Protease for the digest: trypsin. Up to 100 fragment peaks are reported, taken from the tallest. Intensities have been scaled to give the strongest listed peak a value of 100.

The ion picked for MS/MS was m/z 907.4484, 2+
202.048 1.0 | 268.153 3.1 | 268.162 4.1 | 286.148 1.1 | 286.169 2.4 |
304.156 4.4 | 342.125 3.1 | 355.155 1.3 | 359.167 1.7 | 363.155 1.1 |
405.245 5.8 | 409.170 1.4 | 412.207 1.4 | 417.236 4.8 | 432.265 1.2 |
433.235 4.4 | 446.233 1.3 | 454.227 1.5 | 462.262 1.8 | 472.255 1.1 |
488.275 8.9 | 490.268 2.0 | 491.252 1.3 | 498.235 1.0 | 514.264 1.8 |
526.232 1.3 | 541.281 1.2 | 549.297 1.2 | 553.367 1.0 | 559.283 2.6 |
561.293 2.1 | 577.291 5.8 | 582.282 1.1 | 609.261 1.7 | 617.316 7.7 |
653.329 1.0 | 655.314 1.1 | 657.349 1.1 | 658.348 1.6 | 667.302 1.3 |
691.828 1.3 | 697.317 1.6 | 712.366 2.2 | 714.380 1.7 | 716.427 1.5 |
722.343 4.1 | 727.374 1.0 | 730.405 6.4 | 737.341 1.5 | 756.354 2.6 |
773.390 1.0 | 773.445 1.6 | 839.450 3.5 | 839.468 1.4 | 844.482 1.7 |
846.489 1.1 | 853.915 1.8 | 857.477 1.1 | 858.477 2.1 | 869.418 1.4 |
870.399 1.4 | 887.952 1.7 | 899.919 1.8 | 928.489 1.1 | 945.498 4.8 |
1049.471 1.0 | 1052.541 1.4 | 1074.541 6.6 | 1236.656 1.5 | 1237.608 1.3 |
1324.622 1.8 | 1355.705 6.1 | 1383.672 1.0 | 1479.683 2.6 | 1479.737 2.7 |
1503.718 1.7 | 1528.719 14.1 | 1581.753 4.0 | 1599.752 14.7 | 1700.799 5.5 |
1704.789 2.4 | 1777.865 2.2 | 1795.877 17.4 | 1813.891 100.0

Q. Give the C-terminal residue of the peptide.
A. Arginine, written R.

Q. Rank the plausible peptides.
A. LTAFGSYENTLEAIER
Assignment confidence: very strong

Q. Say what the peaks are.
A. 268.162 b3-H2O | 286.148 y2-H2O | 286.169 b3 | 304.156 y2 | 405.245 a4 | 417.236 y3 | 433.235 b4 | 472.255 b5-H2O | 488.275 y4 | 490.268 b5 | 549.297 a6 | 559.283 b6-H2O | 577.291 b6 | 617.316 y5 | 722.343 b7-H2O | 730.405 y6 | 756.354 y13-NH3^2+ | 869.418 b8 | 928.489 y8-NH3 | 945.498 y8 | 1074.541 y9 | 1237.608 y10 | 1324.622 y11 | 1528.719 y13 | 1581.753 y14-H2O | 1599.752 y14 | 1700.799 y15 | 1813.891 prec
Looks chimeric with: NTAISGITVPEDYPDGELAGGQVITAK (3+, m/z 906.12): 657.349 b7 | 716.427 y7 | 773.445 y8 | 844.482 y9 | 1355.705 y14